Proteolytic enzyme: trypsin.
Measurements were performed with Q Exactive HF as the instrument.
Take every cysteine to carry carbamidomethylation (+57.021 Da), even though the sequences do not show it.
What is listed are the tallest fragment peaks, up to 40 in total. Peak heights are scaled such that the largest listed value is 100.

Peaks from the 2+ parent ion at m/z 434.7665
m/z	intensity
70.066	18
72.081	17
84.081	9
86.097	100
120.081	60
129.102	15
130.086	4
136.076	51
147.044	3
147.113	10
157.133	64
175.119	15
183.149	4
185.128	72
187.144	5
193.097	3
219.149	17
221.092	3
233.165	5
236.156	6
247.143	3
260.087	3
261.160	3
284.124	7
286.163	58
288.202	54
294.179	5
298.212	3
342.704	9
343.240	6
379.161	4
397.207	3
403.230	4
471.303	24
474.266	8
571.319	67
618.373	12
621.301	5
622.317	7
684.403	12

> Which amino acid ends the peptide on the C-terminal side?
R, that is, arginine.

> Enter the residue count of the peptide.
Length: 8 residues.

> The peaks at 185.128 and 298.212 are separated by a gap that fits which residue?
The gap is 113.084, which matches leucine or isoleucine (L/I), residue mass 113.084.

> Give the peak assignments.
y(1) = 175.119, y(2) = 288.202, y(3) = 403.230, y(4) = 474.266, y(5) = 571.319, y(5) 2+ = 286.163, y(6) = 684.403, y(6) 2+ = 342.704, b(2) = 185.128, b(3) = 298.212, a(2) = 157.133, int(PAD) = 284.124, int(LPAD) = 397.207, Imm-P = 70.066, Imm-L/I = 86.097

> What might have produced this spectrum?
  AILPADLR (near certain)

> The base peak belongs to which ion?
Identity of m/z 86.097: Imm-L/I - the immonium ion of leucine or isoleucine.

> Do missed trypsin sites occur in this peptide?
None present.

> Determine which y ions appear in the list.
y1, y2, y3, y4, y5 and y6.